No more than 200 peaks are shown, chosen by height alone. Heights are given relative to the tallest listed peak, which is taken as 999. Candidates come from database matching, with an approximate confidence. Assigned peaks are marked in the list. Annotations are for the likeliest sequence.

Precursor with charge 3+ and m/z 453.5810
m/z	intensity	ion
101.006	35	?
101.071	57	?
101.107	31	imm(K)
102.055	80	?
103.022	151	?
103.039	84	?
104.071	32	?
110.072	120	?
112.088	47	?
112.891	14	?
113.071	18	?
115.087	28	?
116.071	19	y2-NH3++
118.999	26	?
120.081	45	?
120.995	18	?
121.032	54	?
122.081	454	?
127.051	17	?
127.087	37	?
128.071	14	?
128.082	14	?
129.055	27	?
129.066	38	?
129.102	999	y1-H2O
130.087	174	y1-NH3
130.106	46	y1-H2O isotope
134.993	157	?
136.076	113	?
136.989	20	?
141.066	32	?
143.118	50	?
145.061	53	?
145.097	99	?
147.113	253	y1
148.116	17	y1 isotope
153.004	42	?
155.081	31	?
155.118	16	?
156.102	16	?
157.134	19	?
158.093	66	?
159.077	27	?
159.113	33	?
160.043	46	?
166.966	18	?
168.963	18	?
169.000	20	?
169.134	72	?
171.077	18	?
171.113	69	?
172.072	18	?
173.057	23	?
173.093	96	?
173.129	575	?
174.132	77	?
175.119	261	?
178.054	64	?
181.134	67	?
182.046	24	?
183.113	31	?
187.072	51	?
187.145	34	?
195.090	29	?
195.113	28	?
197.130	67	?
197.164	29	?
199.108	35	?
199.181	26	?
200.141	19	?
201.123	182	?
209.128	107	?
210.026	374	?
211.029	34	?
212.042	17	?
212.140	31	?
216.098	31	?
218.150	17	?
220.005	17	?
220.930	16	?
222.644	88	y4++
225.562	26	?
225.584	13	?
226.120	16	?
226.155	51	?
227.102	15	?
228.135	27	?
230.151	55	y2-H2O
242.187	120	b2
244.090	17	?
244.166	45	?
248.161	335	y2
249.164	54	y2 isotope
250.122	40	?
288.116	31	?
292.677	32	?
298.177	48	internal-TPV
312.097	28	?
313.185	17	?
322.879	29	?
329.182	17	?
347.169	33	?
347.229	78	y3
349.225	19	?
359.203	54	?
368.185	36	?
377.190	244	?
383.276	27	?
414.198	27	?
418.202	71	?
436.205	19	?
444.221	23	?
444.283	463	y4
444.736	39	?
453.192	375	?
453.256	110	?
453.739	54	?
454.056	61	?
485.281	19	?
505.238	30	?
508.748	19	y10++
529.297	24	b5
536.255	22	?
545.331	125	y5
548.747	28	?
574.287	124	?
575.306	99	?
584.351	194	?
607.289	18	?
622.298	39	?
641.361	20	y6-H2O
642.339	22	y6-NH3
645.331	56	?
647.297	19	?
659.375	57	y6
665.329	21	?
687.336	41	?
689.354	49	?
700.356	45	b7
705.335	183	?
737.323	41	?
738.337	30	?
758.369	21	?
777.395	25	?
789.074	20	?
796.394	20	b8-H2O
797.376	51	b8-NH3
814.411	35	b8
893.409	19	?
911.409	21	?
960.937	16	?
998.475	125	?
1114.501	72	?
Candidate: LKTADGNNTPVTK
Match confidence: high, 99%
Modified residues: none | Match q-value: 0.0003 | Protein match: tRNA (guanine(37)-N(1))-methyltransferase (TRM5, P38793) | Protein positions: 99-111 | Protein's organism: Saccharomyces cerevisiae | Observed mass: 1357.721 Da | Order not shown by the fragments: L1-K2, A4-D5, G6-N7

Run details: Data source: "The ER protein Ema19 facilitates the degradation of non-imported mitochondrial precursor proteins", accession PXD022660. The study covers Chlamydomonas reinhardtii and Saccharomyces cerevisiae. Protease for the digest: trypsin. Which instrument? Q Exactive HF. Fragment m/z values are singly charged equivalents where a charge could be assigned, and as recorded otherwise.